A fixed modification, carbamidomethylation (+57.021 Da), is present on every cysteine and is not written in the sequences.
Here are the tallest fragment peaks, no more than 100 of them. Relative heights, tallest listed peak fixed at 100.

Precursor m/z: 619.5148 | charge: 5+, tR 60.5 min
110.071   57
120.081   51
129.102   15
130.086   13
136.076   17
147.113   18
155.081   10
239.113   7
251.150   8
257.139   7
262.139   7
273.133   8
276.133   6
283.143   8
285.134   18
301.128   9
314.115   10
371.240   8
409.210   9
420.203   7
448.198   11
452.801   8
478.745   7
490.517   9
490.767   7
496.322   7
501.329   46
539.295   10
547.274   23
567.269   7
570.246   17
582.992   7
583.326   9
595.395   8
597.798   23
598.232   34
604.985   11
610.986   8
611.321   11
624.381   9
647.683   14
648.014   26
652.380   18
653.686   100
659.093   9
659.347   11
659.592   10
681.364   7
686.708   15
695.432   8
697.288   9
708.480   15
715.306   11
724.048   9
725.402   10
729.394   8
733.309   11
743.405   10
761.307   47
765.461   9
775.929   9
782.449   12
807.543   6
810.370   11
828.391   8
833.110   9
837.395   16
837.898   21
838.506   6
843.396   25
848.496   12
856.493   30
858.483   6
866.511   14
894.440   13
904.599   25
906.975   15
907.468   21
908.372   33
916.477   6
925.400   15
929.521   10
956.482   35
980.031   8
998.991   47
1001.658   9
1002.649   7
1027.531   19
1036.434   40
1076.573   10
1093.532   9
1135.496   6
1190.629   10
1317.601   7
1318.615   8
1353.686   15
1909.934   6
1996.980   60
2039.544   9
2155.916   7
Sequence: [Gln->pyro-Glu]-QAMFHYFQVPDRLGILTHLYRDFDK
Match confidence: 99%
Modifications: cyclisation to pyroglutamate on the N-terminus; Precursor mass error: +1.5 ppm; Share of listed intensity explained: 49%; Protein: N-acetyl-D-glucosamine kinase (NAGK, Q9UJ70); Location: 186-210; Residues whose order the peaks leave open: Q1-M3, F4-Y6, P10-D11, R12-G14, Y20-D22
Fragment ions: y16+++ at 653.686, Imm-H at 110.071, Imm-F at 120.081, b6 at 761.307, b8 at 1036.434, y7 at 956.482, b7 at 908.372, y6 at 843.396, y8++ at 547.274, y9++ at 597.798, b14++ M+1 at 837.898, internal PDRLGI at 652.380, internal FH at 285.134, y1 at 147.113, Imm-Y at 136.076, b14++ at 837.395, y17+++ at 686.708, y1-H2O at 129.102, y1-NH3 at 130.086, a6 at 733.309, internal FHY at 448.198, a2 at 155.081, b3 at 314.115, internal PDRLG at 539.295, y3 at 409.210, internal HY at 301.128, y14+++ M+1 at 583.326, y8 at 1093.532, b14-H2O++ at 828.391, y18+++ at 729.394, internal HL at 251.150, internal HY-CO at 273.133, y16++ at 980.031, internal TH at 239.113, y14+++ at 582.992, internal FH-CO at 257.139, y2 at 262.139, y7++ at 478.745, internal FQ at 276.133, b9 at 1135.496

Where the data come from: Species of origin: Homo sapiens. Protease for the digest: trypsin. The data were collected using HCD fragmentation.